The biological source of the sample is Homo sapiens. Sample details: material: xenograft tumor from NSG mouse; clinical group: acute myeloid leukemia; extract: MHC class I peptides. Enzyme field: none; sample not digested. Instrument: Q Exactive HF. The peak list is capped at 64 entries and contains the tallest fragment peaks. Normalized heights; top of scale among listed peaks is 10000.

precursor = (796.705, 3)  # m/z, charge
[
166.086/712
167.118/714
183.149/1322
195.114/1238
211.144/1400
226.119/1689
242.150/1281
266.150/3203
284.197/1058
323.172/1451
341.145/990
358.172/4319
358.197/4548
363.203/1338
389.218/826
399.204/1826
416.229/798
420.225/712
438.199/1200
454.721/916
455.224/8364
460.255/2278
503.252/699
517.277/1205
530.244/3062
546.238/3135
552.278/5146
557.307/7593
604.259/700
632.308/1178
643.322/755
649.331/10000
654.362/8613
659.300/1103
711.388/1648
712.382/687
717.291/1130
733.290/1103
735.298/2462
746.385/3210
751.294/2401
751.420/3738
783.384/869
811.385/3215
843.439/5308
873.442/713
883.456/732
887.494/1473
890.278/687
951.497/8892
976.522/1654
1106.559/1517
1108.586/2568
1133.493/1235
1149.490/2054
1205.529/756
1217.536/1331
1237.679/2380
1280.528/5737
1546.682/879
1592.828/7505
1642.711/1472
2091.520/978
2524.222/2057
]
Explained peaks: 266.150 -> int. PPA, 323.172 -> int. PPQ, 341.145 -> y3-NH3, 358.172 -> y3, 363.203 -> int. PPAP, 389.218 -> int. PPPP, 399.204 -> int. PPFG, 420.225 -> int. PPPQ, 438.199 -> y4-NH3, 455.224 -> y4, 460.255 -> int. PPAPP, 517.277 -> int. PPPPQ, 546.238 -> int. PPFGM[+15.9949], 552.278 -> y5, 557.307 -> int. PPAPPP, 604.259 -> b7, 632.308 -> y6-NH3, 649.331 -> y6, 717.291 -> b8-H2O, 735.298 -> b8, 746.385 -> y7, 843.439 -> y8, 1108.586 -> y11, 1133.493 -> b12, 1280.528 -> b13, 1642.711 -> b17
Candidates:
* MGMGVAGMPPFGM[+15.9949]PPAPPPPPPQN (confidence 0.60)
* MGMGVAGM[+15.9949]PPFGMPPAPPPPPPQN (confidence 0.25)
The peaks do not settle the modification site.
Protein: Splicing factor 1 (SF1, Q15637) | Observed mass: 2387.093 Da